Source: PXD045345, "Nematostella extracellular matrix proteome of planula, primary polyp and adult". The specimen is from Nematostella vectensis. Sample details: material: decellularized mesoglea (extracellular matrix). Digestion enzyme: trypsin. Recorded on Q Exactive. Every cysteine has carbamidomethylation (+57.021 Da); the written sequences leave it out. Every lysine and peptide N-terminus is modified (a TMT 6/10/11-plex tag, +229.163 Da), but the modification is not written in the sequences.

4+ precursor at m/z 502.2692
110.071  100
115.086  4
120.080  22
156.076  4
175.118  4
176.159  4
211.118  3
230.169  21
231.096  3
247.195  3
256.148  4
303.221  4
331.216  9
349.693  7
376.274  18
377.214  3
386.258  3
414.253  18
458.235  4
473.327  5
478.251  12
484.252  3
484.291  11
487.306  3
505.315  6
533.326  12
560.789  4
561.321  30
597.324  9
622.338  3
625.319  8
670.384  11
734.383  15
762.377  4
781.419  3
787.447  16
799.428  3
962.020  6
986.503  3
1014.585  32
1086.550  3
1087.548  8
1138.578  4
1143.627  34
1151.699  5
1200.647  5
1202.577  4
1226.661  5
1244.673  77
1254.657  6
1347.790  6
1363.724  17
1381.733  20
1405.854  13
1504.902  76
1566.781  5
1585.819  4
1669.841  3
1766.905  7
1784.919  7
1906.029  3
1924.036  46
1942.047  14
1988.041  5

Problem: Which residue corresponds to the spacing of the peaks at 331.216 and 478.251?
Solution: Gap of 147.035 observed, consistent with residue mass 147.035 for methionine (M) with oxidation.

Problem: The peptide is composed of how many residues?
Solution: Its length is 13 residues.

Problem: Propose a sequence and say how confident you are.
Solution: TM(+15.99)FHTEARPNAEK
P(correct): 99%

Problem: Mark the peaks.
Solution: H immonium 110.071; F immonium 120.080; tag ion 230.169; TE internal 231.096; a_1 303.221; b_1 331.216; y_1 376.274; b_2-CH4SO 414.253; TEAR internal 458.235; b_2 478.251; y_2-H2O 487.306; y_2 505.315; b_3-CH4SO 561.321; a_3 597.324; b_3 625.319; a_4 734.383; b_4 762.377; y_5 787.447; b_5-CH4SO 799.428; y_7 1014.585; y_8 1143.627; b_8-NH3 1202.577; y_9-H2O 1226.661; y_9 1244.673; y_10-H2O 1363.724; y_10 1381.733; b_12-CH4SO 1566.781

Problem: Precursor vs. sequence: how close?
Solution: Since the calculated m/z is 502.2687, the error works out to +1.0 ppm.

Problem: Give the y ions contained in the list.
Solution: y1, y2, y5, y7, y8, y9 and y10.

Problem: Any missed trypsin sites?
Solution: Count: 0.